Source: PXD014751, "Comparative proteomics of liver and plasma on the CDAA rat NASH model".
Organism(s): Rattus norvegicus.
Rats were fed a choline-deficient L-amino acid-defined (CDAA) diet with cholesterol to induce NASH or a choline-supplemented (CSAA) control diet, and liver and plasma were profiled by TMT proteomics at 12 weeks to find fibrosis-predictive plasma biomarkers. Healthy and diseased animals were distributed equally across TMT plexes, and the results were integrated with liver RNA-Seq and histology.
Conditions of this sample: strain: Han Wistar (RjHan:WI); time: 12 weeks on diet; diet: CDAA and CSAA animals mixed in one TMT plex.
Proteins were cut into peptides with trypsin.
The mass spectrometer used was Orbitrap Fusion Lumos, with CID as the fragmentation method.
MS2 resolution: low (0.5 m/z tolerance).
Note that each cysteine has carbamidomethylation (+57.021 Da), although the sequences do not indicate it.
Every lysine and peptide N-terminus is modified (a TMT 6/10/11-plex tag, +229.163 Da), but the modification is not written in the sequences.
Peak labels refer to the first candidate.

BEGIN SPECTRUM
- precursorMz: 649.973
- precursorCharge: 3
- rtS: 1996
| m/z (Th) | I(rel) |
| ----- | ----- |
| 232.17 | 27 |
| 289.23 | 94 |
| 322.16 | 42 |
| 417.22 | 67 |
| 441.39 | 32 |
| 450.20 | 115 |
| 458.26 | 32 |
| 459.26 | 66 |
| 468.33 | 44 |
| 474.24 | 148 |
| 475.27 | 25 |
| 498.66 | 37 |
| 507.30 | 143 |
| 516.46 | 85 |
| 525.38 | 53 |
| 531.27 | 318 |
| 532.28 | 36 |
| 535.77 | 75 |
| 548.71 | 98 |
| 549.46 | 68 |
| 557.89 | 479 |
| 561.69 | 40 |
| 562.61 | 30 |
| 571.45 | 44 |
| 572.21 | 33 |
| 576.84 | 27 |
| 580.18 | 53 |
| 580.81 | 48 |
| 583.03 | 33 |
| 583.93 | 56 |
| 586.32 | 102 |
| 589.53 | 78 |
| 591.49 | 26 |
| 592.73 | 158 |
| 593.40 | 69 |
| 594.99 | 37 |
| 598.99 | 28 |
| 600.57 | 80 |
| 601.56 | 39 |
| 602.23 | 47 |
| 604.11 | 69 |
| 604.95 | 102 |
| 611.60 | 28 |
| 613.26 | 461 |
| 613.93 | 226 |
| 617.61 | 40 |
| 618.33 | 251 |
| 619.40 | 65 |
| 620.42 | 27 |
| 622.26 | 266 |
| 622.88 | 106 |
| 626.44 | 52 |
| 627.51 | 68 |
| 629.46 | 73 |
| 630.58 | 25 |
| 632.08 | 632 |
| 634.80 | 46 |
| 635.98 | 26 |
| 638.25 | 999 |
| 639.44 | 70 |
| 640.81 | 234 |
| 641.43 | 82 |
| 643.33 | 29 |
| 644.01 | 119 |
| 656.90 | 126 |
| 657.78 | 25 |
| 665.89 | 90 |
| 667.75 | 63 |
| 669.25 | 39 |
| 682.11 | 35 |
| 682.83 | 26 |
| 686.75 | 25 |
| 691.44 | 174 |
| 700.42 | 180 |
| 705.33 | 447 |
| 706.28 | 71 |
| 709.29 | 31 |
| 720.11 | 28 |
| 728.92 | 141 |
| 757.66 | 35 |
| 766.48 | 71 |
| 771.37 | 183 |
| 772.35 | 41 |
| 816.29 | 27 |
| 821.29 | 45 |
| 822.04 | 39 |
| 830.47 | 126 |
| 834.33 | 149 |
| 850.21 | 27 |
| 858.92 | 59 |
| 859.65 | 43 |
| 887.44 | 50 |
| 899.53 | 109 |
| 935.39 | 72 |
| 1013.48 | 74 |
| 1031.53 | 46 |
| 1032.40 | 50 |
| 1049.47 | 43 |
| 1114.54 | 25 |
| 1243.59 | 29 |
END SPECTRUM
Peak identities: 232.17 (y2); 289.23 (y3); 417.22 (y4); 450.20 (b6++); 458.26 (b2); 468.33 (y10++); 474.24 (y5); 475.27 (y5 iso1); 507.30 (b7++); 516.46 (y11-H2O++); 525.38 (y11++); 531.27 (y6); 532.28 (y6 iso1); 548.71 (b8-H2O++); 557.89 (b8++); 586.32 (b3); 613.26 (b9-H2O++); 618.33 (y7); 619.40 (y7 iso1); 622.26 (b9++); 643.33 (b4); 644.01 (parent-H2O+++); 656.90 (b10-H2O++); 665.89 (b10++); 700.42 (b11-H2O++); 705.33 (y8); 706.28 (y8 iso1); 709.29 (b11++); 728.92 (b12-H2O++); 771.37 (b5); 772.35 (b5 iso1); 830.47 (b14++); 834.33 (y9); 858.92 (b15++); 887.44 (b16++); 899.53 (b6); 935.39 (y10); 1013.48 (b7); 1049.47 (y11); 1114.54 (b8); 1243.59 (b9)
Sequence: NNQGQQNTESSGGQGGR [99%]
Mods: only the fixed ones | Chemical formula: C71[13C]4H123N28[15N]O32 | Calculated mass: 1946.8993 Da | Explained intensity: 51% | Cleavages seen: 15 of 16 | Organism: Rattus norvegicus | Neutral mass: 1946.897 Da | Residues the ladder does not order: N1-N2